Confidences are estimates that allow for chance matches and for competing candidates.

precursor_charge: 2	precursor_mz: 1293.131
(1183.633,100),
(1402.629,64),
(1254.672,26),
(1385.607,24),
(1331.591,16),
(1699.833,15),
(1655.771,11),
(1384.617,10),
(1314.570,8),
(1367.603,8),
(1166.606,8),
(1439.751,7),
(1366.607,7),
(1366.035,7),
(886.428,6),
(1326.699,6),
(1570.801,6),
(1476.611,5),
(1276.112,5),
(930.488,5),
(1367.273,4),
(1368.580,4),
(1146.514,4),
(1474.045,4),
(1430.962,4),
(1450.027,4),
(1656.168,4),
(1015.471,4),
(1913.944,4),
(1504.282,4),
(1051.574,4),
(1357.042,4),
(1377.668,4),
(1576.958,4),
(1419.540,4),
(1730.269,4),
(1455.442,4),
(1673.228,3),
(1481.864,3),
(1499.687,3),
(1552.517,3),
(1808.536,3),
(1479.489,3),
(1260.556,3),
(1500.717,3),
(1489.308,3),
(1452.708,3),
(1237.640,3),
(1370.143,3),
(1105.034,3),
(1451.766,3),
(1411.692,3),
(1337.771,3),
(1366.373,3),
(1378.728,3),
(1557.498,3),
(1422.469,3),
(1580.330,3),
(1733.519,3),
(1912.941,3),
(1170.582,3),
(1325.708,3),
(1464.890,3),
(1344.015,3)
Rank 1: NVSTGDVNVEMNAAPGVDLTQLLNN (prob. 90%)
Elemental formula: C107H177N31O41S; Monoisotopic mass: 2584.2439 Da; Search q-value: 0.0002; Species: Homo sapiens; Precursor neutral mass: 2584.247 Da; Residues the ladder does not order: N1-V7, N8-V9, G16-V17, D18-N25
Peaks accounted for: 886.428 (b9) | 930.488 (y8) | 1015.471 (b10) | 1146.514 (b11) | 1166.606 (y11-NH3) | 1183.633 (y11) | 1237.640 (y12-NH3) | 1254.672 (y12) | 1260.556 (b12) | 1314.570 (b13-NH3) | 1325.708 (y13) | 1331.591 (b13) | 1384.617 (b14-H2O) | 1385.607 (b14-NH3) | 1402.629 (b14) | 1439.751 (y14) | 1499.687 (b15) | 1570.801 (y15) | 1655.771 (b17) | 1699.833 (y16) | 1912.941 (y18) | 1913.944 (y18+i)

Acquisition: Sample origin: Staphylococcus aureus. Sample details: strain: USA300 JE2; material: cells; medium: tryptic soy agar with 100 mM MgCl2; time: 24 h growth; extract: streptavidin enrichment of probe-labelled proteins. Enzymatic digestion was performed using trypsin. Mass spectrometer: LTQ Orbitrap. Fragmentation method: CID.